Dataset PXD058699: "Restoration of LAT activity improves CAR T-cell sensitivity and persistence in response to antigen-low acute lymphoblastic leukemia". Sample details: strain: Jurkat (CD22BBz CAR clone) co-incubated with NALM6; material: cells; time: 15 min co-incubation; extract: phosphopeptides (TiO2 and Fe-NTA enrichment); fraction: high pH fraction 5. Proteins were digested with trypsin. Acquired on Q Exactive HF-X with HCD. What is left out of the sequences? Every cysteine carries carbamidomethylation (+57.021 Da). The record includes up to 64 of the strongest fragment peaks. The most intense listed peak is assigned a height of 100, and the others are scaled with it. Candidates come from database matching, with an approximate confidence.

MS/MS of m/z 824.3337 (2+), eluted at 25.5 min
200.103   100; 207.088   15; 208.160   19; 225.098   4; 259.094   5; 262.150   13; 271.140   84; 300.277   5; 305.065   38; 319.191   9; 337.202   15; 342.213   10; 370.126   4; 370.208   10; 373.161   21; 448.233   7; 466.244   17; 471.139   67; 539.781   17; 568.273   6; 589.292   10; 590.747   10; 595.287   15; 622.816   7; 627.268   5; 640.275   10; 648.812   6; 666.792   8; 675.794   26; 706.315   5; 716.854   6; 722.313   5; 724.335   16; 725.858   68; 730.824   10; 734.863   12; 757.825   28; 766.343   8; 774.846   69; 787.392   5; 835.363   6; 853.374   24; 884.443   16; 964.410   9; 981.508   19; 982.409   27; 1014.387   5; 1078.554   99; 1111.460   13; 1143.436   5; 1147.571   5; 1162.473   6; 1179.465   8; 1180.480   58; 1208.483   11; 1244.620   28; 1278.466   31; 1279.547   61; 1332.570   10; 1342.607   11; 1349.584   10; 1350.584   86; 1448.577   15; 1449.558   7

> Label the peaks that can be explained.
y2 +GK[+4.0251] = 208.160 | y3 +E = 337.202 | y4 +E = 466.244 | y5 +E = 595.287 | y6 +E = 724.335 | y7 +E = 853.374 | y8 +E = 982.409 | y9 +E = 1111.460 | y10 +S[+79.9663] = 1278.466 | y12 +AV = 1448.577 | b2 +AQ = 200.103 | b3 +A = 271.140 | b4 +V = 370.208 | y3-H2O = 319.191 | y4-H2O = 448.233 | y6-H2O = 706.315 | y7-H2O = 835.363 | y8-H2O = 964.410 | y10-H3PO4 = 1180.480 | y10-H3PO4^2 = 590.747 | y11-H3PO4 = 1279.547 | y11-H3PO4^2 = 640.275 | y12-H3PO4 = 1350.584 | y12-H3PO4^2 = 675.794 | b6-H3PO4 = 568.273 | a4 = 342.213 | EE internal = 259.094

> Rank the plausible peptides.
AQAVS[+79.9663]EEEEEEEGK[+4.0251] - high, 99%

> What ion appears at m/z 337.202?
The peak at m/z 337.202 is assigned to y3, which represents the last 3 residues (EGK), charge 1+.